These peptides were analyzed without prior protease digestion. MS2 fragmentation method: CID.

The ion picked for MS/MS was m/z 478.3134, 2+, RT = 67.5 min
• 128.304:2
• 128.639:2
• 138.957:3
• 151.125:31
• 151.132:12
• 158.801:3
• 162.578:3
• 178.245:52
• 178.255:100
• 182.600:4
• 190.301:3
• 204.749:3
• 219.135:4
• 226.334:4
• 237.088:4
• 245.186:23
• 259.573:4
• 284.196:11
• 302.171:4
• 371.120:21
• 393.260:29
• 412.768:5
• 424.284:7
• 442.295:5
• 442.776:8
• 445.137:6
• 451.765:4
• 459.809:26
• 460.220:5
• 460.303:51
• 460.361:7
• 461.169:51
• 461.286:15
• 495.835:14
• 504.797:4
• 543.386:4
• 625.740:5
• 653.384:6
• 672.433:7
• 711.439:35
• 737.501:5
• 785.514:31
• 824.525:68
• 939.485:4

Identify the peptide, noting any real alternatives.
1) GLLEKAVLL	very high

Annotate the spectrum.
y2 245.186
b3 284.196
y7²⁺ 393.260
b8²⁺ 412.768
y5 543.386
y6 672.433
b7 711.439
y7 785.514
b8 824.525

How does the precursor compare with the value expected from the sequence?
m/z calculated: 478.3130. Resulting error: +0.9 ppm.

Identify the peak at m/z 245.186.
mz=245.186; ion=y2; description=the last 2 residues (LL), charge 1+

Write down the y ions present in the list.
y2, y5, y6 and y7.

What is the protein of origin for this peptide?
Tigger transposable element-derived protein 2 (TIGD2, Q4W5G0), residues 282 to 290.